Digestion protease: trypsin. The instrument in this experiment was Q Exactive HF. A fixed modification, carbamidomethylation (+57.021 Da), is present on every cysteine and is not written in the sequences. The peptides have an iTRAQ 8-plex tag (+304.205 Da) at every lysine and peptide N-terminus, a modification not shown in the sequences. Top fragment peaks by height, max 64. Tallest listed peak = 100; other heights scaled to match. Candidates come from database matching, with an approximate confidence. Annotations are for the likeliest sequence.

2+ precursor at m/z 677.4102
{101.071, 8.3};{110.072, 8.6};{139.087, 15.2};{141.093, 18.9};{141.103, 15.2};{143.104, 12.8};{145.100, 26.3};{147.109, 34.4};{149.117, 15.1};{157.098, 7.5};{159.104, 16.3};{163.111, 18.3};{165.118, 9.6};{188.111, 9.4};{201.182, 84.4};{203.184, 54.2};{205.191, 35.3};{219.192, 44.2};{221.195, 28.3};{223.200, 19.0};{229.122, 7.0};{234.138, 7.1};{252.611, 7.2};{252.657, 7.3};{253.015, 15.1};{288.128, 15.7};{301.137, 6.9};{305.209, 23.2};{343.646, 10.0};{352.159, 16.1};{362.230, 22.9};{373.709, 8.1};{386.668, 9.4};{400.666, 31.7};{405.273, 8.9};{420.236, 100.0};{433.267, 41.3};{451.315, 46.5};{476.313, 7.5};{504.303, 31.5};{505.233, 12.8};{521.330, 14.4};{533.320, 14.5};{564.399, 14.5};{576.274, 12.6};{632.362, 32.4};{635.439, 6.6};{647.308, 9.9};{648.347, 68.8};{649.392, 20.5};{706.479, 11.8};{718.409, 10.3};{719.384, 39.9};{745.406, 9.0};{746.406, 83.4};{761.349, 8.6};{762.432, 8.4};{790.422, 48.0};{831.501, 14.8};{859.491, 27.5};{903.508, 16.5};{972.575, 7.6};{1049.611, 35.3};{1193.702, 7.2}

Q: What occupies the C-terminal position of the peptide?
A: K = lysine.

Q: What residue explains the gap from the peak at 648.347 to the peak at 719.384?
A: The interval measures 71.037 and matches alanine (A), residue mass 71.037.

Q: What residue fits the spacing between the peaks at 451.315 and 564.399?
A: The separation is 113.084, consistent with leucine or isoleucine (L/I) at residue mass 113.084.

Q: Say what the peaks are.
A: 451.315 y1; 564.399 y2; 635.439 y3; 706.479 y4; 420.236 b1; 533.320 b2; 648.347 b3; 719.384 b4; 790.422 b5; 903.508 b6; 305.209 whole tag

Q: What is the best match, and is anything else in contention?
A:
1. DIDAALK	confident, 99%

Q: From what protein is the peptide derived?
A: Bifunctional epoxide hydrolase 2 (EPHX2, A0A452DU05), residues 205 to 211 (shared; other genes: 4).